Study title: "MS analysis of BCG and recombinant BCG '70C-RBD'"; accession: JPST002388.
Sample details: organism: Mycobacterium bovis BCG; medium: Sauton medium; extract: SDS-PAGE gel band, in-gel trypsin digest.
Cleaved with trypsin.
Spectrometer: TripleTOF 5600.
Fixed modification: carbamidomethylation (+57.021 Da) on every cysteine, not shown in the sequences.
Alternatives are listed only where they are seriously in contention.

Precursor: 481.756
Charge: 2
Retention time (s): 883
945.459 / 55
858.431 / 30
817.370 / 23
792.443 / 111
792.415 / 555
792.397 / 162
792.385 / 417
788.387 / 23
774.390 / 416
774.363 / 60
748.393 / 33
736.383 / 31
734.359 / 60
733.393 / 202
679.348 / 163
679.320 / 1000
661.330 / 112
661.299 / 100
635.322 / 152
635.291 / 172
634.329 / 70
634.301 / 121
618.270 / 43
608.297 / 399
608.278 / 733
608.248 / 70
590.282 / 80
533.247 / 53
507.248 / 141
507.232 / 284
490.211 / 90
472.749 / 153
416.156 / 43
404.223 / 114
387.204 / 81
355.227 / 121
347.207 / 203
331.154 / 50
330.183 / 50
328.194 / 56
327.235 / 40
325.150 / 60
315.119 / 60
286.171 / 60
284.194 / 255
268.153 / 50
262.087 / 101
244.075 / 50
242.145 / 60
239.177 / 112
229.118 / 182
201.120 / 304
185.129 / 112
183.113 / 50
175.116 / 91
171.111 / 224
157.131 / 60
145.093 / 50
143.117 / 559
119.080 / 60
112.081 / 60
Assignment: GILATCTAR (confidence 99%)
Calculated monoisotopic mass: 961.5015 Da
Explained intensity: 51%
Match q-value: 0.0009
Measured neutral mass: 961.497 Da
Order taken from the database: G1-I2, T7-A8
Marked peaks: 175.116 is y1 +R; 347.207 is y3 +TA; 507.232 is y4 +C; 608.278 is y5 +T; 679.320 is y6 +A; 792.397 is y7 +L; 171.111 is b2 +GI; 284.194 is b3 +L; 355.227 is b4 +A; 788.387 is b8; 330.183 is y3-NH3; 490.211 is y4-NH3; 590.282 is y5-H2O; 661.299 is y6-H2O; 331.154 is y6-H2O²⁺; 774.390 is y7-H2O; 143.117 is a2; 327.235 is a4; 472.749 is parent-H2O²⁺; 157.131 is LA-CO internal; 185.129 is LA internal